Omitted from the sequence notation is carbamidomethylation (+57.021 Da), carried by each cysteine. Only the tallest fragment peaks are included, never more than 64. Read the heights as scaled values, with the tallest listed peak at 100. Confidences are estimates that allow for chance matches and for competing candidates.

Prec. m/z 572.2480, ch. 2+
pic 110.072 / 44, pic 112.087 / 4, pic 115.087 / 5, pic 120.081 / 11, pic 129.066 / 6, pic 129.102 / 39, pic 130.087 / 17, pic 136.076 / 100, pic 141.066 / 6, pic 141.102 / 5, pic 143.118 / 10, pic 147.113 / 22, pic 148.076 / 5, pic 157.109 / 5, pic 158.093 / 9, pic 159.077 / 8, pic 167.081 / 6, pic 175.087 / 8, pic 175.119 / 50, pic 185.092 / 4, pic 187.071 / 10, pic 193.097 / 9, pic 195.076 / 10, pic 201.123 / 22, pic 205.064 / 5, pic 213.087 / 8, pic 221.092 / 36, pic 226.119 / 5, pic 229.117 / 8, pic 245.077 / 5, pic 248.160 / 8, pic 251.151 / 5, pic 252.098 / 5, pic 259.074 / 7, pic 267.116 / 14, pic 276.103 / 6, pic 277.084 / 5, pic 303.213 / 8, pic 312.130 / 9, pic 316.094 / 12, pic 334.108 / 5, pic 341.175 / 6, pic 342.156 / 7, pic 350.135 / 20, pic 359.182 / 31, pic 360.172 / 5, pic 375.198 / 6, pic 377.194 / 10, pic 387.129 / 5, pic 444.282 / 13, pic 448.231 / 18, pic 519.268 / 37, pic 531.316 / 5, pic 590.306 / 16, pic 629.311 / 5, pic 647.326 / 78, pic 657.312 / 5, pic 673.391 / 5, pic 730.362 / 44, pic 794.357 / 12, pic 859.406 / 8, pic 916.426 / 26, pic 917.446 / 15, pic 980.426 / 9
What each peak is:
Imm-R-NH3	112.087
internal GA	129.066
Imm-Y	136.076
y(1)-H2O	157.109
y(1)-NH3	158.093
internal GE-CO	159.077
y(1)	175.119
internal GE	187.071
a(2)	193.097
internal M[+15.9949]G	205.064
b(2)	221.092
internal EM[+15.9949]-H2O	259.074
internal M[+15.9949]GA	276.103
internal EM[+15.9949]	277.084
internal GEM[+15.9949]-H2O	316.094
internal GEM[+15.9949]	334.108
b(3)	350.135
y(2)-H2O	359.182
y(2)	377.194
y(3)	448.231
y(4)	519.268
y(5)	590.306
y(6)	647.326
y(7)-CH4SO	730.362
y(7)	794.357
y(8)-CH4SO	859.406
y(9)-CH4SO	916.426
y(9)	980.426
Top candidate: YGEM[+15.9949]GAAAW[+15.9949]R (0.90)
Modified residues: oxidation on M4 and oxidation on W9 | Chemical formula: C49H70N14O16S | Monoisotopic mass: 1142.4815 Da | Share of listed intensity explained: 61% | Cleavages seen: 9 of 9 | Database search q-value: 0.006

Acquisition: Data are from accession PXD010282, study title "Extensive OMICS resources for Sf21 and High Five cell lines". Species listed for the study: Spodoptera frugiperda and Trichoplusia ni. Sample conditions: strain: Sf21; material: cells; extract: tryptic peptides, high pH reversed-phase prefractionated; method: MaxQuant Andromeda peak list, HCD FTMS. Protein cleavage by trypsin. These are deconvoluted peaks, so an ion of higher charge, the precursor included, can appear at its 1+ m/z.